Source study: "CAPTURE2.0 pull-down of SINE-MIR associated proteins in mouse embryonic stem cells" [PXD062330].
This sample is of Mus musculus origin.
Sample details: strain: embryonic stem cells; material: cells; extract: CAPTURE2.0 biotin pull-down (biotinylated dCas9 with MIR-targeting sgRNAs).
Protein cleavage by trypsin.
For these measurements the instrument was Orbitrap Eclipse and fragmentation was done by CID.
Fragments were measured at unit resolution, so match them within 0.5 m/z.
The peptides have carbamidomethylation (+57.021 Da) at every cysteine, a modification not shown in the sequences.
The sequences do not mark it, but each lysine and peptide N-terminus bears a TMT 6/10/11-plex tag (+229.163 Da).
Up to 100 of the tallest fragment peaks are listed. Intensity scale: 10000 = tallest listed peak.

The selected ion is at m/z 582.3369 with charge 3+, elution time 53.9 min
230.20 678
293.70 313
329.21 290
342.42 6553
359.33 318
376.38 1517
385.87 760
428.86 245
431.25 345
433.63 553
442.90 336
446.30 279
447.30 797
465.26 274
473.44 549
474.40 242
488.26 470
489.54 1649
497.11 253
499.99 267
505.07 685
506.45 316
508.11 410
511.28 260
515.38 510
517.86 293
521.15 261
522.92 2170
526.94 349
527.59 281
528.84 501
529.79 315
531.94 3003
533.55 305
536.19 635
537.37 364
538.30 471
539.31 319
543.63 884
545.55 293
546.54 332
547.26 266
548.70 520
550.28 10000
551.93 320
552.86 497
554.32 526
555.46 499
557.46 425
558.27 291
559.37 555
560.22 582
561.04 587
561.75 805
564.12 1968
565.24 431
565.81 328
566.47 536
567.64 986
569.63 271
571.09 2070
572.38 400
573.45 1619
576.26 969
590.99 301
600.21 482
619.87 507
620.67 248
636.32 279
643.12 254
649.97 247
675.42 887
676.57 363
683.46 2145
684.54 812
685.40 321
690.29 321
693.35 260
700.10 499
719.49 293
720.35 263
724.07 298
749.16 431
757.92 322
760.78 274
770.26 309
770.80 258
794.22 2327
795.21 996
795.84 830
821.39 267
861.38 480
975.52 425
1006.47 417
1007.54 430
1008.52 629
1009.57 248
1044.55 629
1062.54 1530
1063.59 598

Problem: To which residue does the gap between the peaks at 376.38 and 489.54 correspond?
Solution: They sit 113.16 apart, and that matches leucine or isoleucine (L/I) (residue mass 113.08).

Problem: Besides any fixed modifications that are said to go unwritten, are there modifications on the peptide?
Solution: No.

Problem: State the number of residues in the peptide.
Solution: 12 residues.

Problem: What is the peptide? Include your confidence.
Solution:
* TSSAVWNSPPLK [99%]

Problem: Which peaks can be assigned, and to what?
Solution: 342.42 (y4++), 531.94 (b8++), 522.92 (b8-H2O++), 683.46 (y4), 489.54 (y2), 1062.54 (b8), 376.38 (y1), 576.26 (b4), 675.42 (b5), 684.54 (y4 M+1), 1063.59 (b8 M+1), 861.38 (b6), 975.52 (b7), 676.57 (b5 M+1)

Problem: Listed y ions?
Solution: y1, y2 and y4.

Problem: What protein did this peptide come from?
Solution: Inner centromere protein (Incenp, Q9WU62), residues 860 to 871.

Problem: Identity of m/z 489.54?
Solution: Peak at m/z 489.54, assigned y2: the last 2 residues (LK), charge 1+.